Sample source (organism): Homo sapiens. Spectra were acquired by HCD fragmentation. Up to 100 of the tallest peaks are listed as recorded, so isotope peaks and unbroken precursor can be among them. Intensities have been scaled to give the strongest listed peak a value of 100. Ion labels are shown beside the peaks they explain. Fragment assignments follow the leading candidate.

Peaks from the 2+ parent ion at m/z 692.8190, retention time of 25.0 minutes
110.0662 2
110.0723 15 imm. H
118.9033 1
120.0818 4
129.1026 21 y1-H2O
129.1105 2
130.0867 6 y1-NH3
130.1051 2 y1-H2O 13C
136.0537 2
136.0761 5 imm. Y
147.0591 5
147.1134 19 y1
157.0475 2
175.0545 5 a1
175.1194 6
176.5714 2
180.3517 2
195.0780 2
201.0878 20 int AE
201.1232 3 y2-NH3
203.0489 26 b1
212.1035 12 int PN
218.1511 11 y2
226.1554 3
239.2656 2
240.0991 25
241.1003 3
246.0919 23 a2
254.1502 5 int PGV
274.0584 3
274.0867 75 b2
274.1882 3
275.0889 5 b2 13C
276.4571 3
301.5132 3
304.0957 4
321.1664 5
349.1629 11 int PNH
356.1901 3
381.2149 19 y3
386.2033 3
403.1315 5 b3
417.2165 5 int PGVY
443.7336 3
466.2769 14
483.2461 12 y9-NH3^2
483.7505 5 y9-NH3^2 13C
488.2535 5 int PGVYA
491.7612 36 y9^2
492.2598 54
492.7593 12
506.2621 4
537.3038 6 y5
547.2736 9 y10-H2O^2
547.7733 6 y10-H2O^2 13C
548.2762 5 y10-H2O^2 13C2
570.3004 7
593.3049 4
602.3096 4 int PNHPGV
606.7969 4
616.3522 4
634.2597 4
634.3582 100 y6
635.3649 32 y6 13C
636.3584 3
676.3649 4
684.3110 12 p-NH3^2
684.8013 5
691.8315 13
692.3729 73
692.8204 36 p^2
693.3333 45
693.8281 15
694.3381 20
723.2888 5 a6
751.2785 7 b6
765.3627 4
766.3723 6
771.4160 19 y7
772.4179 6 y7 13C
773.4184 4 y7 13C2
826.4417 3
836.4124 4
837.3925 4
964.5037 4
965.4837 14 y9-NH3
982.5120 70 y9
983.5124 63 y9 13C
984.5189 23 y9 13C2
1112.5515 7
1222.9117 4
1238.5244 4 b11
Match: [Acetyl]-C[Carbamidomethyl]AEPNHPGVYAK
Reliability: very high, 99%
Next best: none close
Mods: acetylation on the N-terminus and carbamidomethylation on C1; Molecular formula: C60H89N17O19S; Calculated monoisotopic mass: 1383.6241 Da; Matched intensity: 65%; Backbone bonds with an ion: 9 of 11; Source protein: Transmembrane protease serine 5 (TMPRSS5, Q9H3S3); Position in protein: 429-440; Species: Homo sapiens; Precursor neutral mass: 1383.623 Da; Stretches of unproven order: P4-N5, G8-V9